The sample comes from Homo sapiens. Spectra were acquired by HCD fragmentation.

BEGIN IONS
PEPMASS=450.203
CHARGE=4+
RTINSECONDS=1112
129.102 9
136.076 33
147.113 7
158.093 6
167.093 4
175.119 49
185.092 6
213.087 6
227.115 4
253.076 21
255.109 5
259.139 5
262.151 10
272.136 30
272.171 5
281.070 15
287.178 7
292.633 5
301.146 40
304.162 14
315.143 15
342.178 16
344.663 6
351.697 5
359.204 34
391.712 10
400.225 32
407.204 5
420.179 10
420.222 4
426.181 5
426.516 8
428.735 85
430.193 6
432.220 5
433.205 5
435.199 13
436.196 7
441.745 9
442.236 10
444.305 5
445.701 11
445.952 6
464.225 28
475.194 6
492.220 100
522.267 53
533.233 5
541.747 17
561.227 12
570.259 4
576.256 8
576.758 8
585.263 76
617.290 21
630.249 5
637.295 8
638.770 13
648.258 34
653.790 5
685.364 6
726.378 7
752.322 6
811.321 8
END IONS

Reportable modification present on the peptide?
No, none.

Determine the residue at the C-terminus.
It is arginine (R).

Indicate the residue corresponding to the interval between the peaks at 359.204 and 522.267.
The distance between the peaks is 163.063, which fits the residue mass of tyrosine (Y), 163.063.

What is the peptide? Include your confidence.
{"RDYGHSSSRDDYPSR": "99%"}

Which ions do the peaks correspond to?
{"175.119": "y1", "262.151": "y2", "359.204": "y3", "522.267": "y4", "637.295": "y5", "752.322": "y6", "541.747": "y9++", "585.263": "y10++", "653.790": "y11++", "436.196": "y11+++", "272.136": "b2", "435.199": "b3", "492.220": "b4", "315.143": "b5++", "638.770": "b11++", "426.181": "b11+++", "158.093": "y1-NH3", "342.178": "y3-NH3", "533.233": "y9-NH3++", "576.256": "y10-H2O++", "255.109": "b2-NH3", "475.194": "b4-NH3", "630.249": "b11-NH3++", "407.204": "a3", "464.225": "a4", "445.701": "parent-H2O++++", "185.092": "int PS", "136.076": "Imm-Y", "445.952": "parent-H2O++++ isotope", "576.758": "y10-H2O++ isotope"}

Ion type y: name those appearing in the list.
y1, y2, y3, y4, y5, y6, y9, y10 and y11.

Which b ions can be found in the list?
b2, b3, b4, b5 and b11.